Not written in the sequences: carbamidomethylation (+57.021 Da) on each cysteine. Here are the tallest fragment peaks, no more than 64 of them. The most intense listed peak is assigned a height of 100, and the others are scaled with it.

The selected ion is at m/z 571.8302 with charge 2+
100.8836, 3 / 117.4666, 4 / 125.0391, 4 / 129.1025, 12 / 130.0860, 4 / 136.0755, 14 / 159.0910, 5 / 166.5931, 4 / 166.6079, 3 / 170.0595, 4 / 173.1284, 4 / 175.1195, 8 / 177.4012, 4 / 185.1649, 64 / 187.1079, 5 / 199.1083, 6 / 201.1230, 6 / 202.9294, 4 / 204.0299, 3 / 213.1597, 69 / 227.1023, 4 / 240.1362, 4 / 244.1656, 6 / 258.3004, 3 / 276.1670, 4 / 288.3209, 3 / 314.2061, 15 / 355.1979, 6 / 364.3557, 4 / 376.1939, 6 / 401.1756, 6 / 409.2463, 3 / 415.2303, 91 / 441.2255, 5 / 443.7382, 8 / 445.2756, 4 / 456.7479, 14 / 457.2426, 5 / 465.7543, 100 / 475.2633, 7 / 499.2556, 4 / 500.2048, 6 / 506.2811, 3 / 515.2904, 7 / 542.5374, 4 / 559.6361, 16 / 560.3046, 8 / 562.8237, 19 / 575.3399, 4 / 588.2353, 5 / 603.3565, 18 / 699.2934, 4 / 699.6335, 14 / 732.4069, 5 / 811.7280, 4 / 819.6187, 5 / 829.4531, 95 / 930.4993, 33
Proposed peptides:
* LVTPEKVNSR [0.99]
Molecular formula: C49H87N15O16
Precursor error: +0.3 ppm
Intensity explained: 75%
Protein's organism: Homo sapiens
Observed mass: 1141.646 Da
Residues the ladder does not order: N8-S9
Assigned peaks: {"y1+": 175.1195, "y3+": 376.1939, "y4+": 475.2633, "y5+": 603.3565, "y6+": 732.4069, "y7+": 829.4531, "y7++": 415.2303, "y8+": 930.4993, "y8++": 465.7543, "y9++": 515.2904, "b2+": 213.1597, "b3+": 314.2061, "y8-H2O++": 456.7479, "y9-H2O++": 506.2811, "a2+": 185.1649, "parent-H2O++": 562.8237, "VT-CO internal": 173.1284, "TP internal": 199.1083, "VT internal": 201.1230, "PE internal": 227.1023, "PEK internal": 355.1979}

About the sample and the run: The sample was prepared from Homo sapiens. Conditions of this sample: strain: HEK293T; medium: DMEM with 10% fetal calf serum and 2 mM glutamine; method: Q Exactive, HCD, label-free. Proteins were digested with trypsin. Acquired with HCD fragmentation.